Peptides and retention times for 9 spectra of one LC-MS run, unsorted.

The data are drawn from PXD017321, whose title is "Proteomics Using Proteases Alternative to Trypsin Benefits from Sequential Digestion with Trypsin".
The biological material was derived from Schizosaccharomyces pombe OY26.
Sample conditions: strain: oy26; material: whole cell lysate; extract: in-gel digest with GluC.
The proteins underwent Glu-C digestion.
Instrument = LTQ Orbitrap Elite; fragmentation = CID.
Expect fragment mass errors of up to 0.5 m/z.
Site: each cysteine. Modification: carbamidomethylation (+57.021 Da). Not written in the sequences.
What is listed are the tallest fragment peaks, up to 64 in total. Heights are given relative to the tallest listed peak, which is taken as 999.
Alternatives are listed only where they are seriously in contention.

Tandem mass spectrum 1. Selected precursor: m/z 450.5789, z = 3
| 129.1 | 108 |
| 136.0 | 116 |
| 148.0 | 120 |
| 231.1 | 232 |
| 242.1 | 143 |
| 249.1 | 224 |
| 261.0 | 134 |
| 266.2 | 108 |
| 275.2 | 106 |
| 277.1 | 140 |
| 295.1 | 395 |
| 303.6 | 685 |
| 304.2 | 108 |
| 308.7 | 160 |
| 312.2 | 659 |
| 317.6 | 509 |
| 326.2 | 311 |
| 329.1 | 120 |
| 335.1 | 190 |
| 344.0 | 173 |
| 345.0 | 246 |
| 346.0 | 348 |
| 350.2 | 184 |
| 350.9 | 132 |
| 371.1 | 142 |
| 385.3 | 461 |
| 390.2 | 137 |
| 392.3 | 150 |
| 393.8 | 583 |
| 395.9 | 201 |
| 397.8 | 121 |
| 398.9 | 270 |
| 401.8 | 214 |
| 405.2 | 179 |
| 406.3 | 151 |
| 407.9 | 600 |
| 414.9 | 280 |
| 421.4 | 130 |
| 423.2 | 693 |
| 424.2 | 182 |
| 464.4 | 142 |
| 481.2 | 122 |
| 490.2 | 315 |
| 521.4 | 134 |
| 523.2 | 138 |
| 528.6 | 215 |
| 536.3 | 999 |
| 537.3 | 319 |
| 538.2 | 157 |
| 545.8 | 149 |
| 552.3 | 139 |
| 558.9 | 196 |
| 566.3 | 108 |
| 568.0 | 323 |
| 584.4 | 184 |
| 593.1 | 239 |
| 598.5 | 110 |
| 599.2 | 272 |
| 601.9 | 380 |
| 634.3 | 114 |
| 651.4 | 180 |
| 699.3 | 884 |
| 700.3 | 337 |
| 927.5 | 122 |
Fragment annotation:
mz,ion
148.0,y1 +E
295.1,y2 +F
423.2,y3 +K
536.3,y4 +I
699.3,y5 +Y
350.2,y5 2+
568.0,y9 2+
481.2,b4
651.4,b6 +GL
326.2,b6 2+
407.9,b7 2+ +Y
927.5,b8 +I
464.4,b8 2+
528.6,b9 2+ +K
601.9,b10 2+ +F
277.1,y2-H2O
405.2,y3-H2O
335.1,b3-H2O
136.0,Y immonium
424.2,y3 13C
537.3,y4 13C
700.3,y5 13C
Putative peptide: SKHQGLYIKFE (confidence 0.99)
Retention time: 54.4 min

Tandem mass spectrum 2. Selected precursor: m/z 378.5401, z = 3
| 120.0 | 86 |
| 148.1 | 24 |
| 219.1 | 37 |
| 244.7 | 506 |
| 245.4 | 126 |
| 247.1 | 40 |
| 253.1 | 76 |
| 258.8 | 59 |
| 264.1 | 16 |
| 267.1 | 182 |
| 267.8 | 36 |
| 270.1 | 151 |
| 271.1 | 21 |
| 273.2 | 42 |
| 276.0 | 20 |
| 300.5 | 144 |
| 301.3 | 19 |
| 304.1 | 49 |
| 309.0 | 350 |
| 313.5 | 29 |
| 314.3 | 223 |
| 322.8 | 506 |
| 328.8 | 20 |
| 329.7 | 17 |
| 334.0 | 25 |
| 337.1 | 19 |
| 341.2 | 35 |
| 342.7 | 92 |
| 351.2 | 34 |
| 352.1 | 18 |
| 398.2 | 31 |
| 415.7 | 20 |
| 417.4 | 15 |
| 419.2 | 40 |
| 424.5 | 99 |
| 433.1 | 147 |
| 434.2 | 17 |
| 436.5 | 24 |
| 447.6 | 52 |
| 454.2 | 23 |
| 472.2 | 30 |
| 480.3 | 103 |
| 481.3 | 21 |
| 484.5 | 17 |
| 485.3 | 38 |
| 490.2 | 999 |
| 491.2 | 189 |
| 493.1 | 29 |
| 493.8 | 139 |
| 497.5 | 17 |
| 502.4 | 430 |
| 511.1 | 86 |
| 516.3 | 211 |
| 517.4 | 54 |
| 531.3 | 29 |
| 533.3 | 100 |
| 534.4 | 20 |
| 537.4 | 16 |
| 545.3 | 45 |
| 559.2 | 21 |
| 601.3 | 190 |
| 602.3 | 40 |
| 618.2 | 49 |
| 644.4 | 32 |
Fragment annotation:
mz,ion
148.1,y1 +E
304.1,y2 +R
433.1,y3 +E
490.2,y4 +G
618.2,y5 +Q
511.1,y8 2+ +RVF
270.1,b2 +IR
516.3,b4 +VF
258.8,b4 2+
644.4,b5 +Q
322.8,b5 2+
493.8,b8 2+ +GER
342.7,b6-NH3 2+ or b6-H2O 2+
120.0,F immonium
434.2,y3 13C
491.2,y4 13C
517.4,b4 13C
Putative peptide: IRVFQGERE (confidence 0.99)
Retention time: 46.1 min

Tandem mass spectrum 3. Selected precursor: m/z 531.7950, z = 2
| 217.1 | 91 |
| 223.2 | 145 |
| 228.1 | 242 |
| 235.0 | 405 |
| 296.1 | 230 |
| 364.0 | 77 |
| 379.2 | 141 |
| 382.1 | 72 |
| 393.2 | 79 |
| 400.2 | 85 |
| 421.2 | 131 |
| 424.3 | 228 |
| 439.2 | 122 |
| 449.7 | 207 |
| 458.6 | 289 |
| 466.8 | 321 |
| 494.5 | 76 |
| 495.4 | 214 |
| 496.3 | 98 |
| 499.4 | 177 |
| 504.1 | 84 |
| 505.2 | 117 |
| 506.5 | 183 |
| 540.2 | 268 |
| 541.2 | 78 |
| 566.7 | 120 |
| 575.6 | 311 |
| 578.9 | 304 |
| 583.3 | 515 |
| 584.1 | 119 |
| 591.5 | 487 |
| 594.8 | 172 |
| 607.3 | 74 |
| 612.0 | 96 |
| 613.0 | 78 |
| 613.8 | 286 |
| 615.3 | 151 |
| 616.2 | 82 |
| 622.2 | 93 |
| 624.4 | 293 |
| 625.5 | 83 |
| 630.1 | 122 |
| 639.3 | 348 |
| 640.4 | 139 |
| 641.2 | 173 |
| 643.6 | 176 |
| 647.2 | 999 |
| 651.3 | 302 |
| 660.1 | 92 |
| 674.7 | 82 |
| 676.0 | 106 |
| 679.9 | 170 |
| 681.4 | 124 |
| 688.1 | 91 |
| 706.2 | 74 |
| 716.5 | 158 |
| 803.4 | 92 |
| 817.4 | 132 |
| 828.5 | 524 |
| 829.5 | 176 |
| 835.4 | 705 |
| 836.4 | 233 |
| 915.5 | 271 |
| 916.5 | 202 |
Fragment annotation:
mz,ion
235.0,y2 +SE
382.1,y3 +F
439.2,y4 +G
540.2,y5 +T
639.3,y6 +V
835.4,y8 +PV
228.1,b2 +KV
424.3,b4 +PV
624.4,b6 +VT
681.4,b7 +G
828.5,b8 +F
915.5,b9 +S
421.2,y4-H2O
817.4,y8-H2O
607.3,b6-NH3
541.2,y5 13C
625.5,b6 13C
640.4,y6 13C
829.5,b8 13C
836.4,y8 13C
Putative peptide: KVPVVTGFSE (confidence 0.99)
Retention time: 72.1 min

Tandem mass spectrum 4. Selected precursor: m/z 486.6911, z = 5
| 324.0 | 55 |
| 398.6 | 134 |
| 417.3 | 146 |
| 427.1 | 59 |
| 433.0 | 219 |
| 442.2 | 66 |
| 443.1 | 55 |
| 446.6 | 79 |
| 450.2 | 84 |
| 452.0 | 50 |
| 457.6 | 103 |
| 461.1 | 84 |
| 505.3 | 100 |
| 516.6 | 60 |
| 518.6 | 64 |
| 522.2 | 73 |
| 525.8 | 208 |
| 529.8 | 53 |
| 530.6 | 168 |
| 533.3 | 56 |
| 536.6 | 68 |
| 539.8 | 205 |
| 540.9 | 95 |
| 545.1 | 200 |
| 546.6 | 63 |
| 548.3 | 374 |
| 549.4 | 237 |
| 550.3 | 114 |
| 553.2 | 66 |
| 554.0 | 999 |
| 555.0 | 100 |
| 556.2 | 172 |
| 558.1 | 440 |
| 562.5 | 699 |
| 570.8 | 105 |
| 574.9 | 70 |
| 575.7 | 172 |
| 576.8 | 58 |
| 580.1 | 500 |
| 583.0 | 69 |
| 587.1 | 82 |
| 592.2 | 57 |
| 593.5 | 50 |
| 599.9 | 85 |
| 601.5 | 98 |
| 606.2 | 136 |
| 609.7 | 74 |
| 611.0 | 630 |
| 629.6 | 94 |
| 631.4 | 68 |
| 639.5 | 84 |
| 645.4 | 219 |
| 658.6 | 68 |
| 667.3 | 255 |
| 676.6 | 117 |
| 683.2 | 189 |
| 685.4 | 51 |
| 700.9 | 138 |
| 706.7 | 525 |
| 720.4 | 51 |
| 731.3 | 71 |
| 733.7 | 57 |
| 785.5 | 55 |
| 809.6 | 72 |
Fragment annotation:
mz,ion
417.3,y3 +IRE
548.3,y4 +M
554.0,y11 2+
706.7,y21 3+
685.4,b7
606.2,b12 2+
667.3,b7-H2O or y13 2+
Putative peptide: LAKALTSKGVKLLGSGGTAKMIRE (confidence 0.99)
Retention time: 60.8 min

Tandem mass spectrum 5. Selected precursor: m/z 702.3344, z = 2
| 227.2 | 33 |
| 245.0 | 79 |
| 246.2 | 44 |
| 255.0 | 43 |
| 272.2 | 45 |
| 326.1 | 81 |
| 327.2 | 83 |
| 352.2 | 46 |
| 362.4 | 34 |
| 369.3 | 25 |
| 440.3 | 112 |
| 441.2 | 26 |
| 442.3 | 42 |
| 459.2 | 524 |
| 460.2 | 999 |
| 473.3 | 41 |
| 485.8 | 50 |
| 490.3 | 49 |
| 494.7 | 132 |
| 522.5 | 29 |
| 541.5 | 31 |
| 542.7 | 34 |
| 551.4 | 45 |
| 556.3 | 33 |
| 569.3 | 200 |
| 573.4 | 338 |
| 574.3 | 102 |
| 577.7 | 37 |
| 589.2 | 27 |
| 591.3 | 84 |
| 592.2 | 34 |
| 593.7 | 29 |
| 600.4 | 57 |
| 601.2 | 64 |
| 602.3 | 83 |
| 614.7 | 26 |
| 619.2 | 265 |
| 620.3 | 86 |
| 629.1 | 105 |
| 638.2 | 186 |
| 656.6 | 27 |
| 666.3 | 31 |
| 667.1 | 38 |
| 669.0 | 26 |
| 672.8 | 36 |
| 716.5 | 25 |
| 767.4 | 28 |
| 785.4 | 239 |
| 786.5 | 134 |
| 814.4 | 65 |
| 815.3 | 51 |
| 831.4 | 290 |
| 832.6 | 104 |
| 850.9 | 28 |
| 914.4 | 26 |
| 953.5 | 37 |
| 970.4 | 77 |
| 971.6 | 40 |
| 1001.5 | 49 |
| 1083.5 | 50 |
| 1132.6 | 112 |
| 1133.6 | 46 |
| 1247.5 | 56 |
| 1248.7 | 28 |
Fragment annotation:
mz,ion
573.4,y5
785.4,y7 +PD
914.4,y8 +E
1001.5,y9 +S
1132.6,y10 +M
1247.5,y11 +D
272.2,b2 +RD
490.3,b4 +MS
619.2,b5 +E
831.4,b7 +PD
629.1,b11 2+
556.3,y5-NH3
767.4,y7-H2O
255.0,b2-NH3
473.3,b4-NH3
601.2,b5-H2O
602.3,b5-NH3
814.4,b7-NH3
970.4,b8-NH3
1083.5,b9-NH3
591.3,a5
574.3,y5 13C
620.3,b5 13C
786.5,y7 13C
832.6,b7 13C
1133.6,y10 13C
1248.7,y11 13C
Putative peptide: RDMSEPDRIVGE (confidence 0.99)
Retention time: 55.6 min

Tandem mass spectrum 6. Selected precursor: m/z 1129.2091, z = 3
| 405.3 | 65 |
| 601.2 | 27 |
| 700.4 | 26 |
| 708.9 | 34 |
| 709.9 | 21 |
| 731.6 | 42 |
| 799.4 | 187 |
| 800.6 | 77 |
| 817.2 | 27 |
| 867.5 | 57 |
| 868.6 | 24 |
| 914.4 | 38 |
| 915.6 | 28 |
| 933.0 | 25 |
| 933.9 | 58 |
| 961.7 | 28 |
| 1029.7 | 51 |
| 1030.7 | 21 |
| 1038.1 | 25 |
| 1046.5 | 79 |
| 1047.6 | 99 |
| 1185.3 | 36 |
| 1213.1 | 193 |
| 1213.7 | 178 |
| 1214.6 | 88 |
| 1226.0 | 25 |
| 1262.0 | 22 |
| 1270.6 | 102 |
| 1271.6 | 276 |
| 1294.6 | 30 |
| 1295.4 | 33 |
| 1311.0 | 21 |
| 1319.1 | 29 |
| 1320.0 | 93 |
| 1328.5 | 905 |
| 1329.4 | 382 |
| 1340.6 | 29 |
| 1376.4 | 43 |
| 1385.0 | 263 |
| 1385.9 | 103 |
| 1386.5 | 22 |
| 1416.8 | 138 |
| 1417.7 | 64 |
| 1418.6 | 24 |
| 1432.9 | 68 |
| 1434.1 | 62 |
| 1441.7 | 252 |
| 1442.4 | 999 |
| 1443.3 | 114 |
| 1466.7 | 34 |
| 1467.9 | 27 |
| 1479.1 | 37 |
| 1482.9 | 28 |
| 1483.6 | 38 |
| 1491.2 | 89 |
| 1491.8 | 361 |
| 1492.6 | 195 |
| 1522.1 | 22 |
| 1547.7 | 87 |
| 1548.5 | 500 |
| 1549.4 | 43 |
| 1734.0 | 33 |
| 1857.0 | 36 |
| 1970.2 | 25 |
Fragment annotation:
mz,ion
700.4,y6
799.4,y7 +V
914.4,y8 +D
1029.7,y9 +D
1416.8,y13
708.9,y13 2+
817.2,y15 2+ +TD
1734.0,y16 +T
867.5,y16 2+
933.0,y17 2+ +M
1046.5,y19 2+ +NL
1213.1,y22 2+ +GYL
1270.6,y23 2+ +D
1328.5,y24 2+ +D
1385.0,y25 2+ +I
1441.7,y26 2+ +N
1491.2,y27 2+ +V
1547.7,y28 2+ +L
405.3,b3 +YQL
731.6,b6 +VNI
1294.6,b11
1319.1,y24-H2O 2+
800.6,y7 13C
915.6,y8 13C
1030.7,y9 13C
1417.7,y13 13C
Putative peptide: YQLVNIDDGYLNLMTTDGTTKDDVRLPEGE (confidence 0.99)
Retention time: 112.7 min

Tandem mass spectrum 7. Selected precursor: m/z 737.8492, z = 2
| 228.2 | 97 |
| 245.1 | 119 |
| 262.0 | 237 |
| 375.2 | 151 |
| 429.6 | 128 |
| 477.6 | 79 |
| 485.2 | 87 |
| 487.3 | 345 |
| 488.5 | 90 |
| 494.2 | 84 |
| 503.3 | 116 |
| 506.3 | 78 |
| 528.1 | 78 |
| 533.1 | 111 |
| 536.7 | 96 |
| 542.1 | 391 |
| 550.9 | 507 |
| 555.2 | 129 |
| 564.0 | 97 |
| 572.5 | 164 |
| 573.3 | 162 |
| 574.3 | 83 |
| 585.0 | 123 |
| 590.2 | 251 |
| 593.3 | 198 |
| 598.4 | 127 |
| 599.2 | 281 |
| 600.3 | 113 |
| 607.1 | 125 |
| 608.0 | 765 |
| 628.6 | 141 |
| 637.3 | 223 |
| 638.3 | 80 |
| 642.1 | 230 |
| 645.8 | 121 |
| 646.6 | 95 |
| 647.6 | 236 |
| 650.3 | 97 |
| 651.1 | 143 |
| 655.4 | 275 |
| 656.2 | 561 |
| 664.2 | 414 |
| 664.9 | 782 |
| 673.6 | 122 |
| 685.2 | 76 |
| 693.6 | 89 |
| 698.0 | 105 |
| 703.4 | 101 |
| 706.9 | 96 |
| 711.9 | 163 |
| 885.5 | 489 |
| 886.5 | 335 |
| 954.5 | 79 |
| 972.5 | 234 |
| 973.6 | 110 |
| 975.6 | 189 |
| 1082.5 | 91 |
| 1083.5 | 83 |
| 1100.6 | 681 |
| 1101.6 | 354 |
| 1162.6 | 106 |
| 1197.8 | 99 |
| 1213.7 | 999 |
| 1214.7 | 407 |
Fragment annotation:
mz,ion
262.0,y2 +NE
375.2,y3 +L
503.3,y4 +Q
590.2,y5 +S
1162.6,y10
645.8,y11 2+ +Q
885.5,b8
972.5,b9 +S
1100.6,b10 +Q
550.9,b10 2+
1213.7,b11 +L
245.1,y2-NH3
485.2,y4-H2O
954.5,b9-H2O
1082.5,b10-H2O
886.5,b8 13C
973.6,b9 13C
1101.6,b10 13C
1214.7,b11 13C
Putative peptide: IAQGTHNYSQLNE (confidence 0.99)
Retention time: 51.5 min

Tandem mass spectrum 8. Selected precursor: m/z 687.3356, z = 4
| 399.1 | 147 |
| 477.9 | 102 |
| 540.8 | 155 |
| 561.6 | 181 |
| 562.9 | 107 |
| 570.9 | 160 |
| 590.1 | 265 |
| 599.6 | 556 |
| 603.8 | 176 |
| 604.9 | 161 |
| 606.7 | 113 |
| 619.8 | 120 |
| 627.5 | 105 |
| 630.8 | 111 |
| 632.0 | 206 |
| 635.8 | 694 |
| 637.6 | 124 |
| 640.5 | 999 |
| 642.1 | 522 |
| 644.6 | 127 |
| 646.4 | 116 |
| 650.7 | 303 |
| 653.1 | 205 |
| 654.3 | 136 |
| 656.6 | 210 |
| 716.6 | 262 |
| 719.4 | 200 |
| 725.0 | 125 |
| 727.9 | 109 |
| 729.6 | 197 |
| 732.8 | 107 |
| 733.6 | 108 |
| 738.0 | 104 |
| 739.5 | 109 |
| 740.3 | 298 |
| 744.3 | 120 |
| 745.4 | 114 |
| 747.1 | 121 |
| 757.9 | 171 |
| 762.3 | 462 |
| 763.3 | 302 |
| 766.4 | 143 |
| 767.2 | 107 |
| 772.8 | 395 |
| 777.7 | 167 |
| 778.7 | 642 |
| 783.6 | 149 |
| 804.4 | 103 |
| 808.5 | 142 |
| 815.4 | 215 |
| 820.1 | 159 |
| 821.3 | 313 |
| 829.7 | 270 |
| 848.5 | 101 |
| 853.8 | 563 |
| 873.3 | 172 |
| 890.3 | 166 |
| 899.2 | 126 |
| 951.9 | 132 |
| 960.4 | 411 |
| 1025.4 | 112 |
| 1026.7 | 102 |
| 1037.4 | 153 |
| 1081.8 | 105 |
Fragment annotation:
mz,ion
399.1,y3 +HNE
762.3,y6 +YSL
890.3,y7 +Q
1037.4,y8 +F
960.4,y16 2+
640.5,y16 3+
1025.4,y17 2+ +M
778.7,y20 3+ +GII
821.3,y21 3+ +K
853.8,y22 3+ +P
747.1,b14 2+
744.3,y6-H2O or y12-H2O 2+
Putative peptide: TSPKGIIMSAVRNHGCFQYSLHNE (confidence 0.99)
Retention time: 77.7 min

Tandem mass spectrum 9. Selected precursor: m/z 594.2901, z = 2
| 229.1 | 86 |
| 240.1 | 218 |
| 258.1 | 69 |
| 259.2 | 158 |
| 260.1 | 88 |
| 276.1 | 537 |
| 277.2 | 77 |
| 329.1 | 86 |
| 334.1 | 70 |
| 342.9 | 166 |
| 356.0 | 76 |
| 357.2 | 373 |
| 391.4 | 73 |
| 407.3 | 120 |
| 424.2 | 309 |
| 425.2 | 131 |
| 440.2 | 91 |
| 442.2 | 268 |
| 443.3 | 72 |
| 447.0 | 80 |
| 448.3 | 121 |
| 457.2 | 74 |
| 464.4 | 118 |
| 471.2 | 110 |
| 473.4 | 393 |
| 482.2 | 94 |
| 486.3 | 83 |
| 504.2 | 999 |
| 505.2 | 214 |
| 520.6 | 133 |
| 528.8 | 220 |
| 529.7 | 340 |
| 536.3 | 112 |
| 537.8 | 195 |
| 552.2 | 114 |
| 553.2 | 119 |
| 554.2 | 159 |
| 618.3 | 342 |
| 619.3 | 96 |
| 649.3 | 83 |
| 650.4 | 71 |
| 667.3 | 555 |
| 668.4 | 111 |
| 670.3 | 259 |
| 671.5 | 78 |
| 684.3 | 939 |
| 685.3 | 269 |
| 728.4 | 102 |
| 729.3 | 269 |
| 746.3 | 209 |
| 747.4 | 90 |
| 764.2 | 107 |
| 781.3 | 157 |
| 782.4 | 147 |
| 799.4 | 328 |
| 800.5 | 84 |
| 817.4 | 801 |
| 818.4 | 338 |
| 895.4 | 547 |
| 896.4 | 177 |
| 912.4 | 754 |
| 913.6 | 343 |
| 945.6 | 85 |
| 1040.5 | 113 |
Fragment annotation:
mz,ion
276.1,y2 +KE
407.3,y3 +M
504.2,y4 +P
618.3,y5 +N
746.3,y6 +Q
817.4,y7 +A
945.6,y8 +K
473.4,y8 2+
537.8,y9 2+ +E
442.2,b4
684.3,b6 +QN
781.3,b7 +P
391.4,b7 2+
912.4,b8 +M
1040.5,b9 +K
258.1,y2-H2O
259.2,y2-NH3
728.4,y6-H2O
729.3,y6-NH3
424.2,b4-H2O
553.2,b5-NH3
667.3,b6-NH3
895.4,b8-NH3
443.3,b4 13C
505.2,y4 13C
619.3,y5 13C
668.4,b6-NH3 13C
685.3,b6 13C
747.4,y6 13C
818.4,y7 13C
896.4,b8-NH3 13C
913.6,b8 13C
Putative peptide: [Acetyl]-AEKAQNPMKE (confidence 0.99)
Retention time: 46.5 min